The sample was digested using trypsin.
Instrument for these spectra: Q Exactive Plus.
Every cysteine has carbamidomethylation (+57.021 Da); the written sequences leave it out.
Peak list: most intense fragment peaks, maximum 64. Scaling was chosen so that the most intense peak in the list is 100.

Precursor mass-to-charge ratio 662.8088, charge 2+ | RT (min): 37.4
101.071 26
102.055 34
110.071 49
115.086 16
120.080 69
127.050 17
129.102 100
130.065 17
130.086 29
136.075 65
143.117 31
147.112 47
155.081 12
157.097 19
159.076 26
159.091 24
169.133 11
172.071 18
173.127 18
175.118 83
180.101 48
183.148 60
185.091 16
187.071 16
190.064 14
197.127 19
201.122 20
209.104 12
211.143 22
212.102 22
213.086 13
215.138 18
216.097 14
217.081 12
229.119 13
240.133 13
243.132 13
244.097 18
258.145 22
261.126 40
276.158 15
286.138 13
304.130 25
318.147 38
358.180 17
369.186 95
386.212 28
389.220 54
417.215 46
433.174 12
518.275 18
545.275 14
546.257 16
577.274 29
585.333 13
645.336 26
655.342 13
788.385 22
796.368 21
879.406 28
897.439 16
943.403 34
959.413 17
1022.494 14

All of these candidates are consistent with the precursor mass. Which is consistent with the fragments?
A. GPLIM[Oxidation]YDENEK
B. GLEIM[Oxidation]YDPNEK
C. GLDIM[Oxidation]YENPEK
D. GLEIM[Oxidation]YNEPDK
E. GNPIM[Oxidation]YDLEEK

E fits best.

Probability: 0.99
Peak assignments: y1 at 147.11, y4 at 518.28, y6 at 796.37, y7 at 943.40, y9^2 at 577.27, b2 at 172.07, y1-18 at 129.10, y1-17 at 130.09, y2-18 at 258.15, y7-64 at 879.41, y9-64^2 at 545.28, Imm-E at 102.06, Imm-Y at 136.08